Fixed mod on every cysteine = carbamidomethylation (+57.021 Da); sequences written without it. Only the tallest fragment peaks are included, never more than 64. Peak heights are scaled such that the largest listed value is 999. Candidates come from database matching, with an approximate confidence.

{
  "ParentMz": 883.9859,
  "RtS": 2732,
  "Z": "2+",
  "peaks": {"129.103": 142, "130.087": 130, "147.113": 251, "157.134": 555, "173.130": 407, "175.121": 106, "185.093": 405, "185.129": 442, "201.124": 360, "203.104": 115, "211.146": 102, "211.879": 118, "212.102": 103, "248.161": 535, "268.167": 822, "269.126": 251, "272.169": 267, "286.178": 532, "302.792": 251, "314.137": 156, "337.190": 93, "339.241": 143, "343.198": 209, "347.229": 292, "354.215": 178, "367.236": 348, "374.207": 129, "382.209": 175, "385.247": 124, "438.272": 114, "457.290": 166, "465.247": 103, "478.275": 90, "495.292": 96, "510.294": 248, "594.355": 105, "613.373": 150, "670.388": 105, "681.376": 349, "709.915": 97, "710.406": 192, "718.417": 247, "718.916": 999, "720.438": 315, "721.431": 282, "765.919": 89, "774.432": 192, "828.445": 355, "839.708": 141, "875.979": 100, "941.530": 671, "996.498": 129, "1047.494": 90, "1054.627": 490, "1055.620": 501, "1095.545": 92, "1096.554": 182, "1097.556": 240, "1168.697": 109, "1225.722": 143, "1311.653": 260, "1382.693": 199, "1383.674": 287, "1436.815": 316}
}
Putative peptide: TTEPNGLILFSHGKPR (confidence 99%)
Modified residues: none; Monoisotopic mass: 1765.9475 Da; Intensity explained: 26%; Cleavages seen: 10 of 15; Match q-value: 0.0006
Fragment ions:
* 175.121 = y1
* 185.093 = b2-H2O
* 203.104 = b2
* 269.126 = internal PNG
* 272.169 = y2
* 314.137 = b3-H2O
* 382.209 = internal PNGL
* 457.290 = y4
* 495.292 = internal PNGLI
* 594.355 = y5
* 681.376 = y6
* 718.417 = y13^2+
* 774.432 = y14-NH3^2+
* 828.445 = y7
* 941.530 = y8
* 1054.627 = y9
Probably co-isolated: AITVASQTNCPLYVTK (2+), giving y1 147.113, b2 185.129, y2 248.161, b3 286.178, y3 347.229, b4 385.247, y4 510.294

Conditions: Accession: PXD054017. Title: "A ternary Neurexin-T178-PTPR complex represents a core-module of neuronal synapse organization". Species in the dataset: Mus musculus and Rattus norvegicus. The digest was prepared with trypsin. The method of fragmentation was HCD.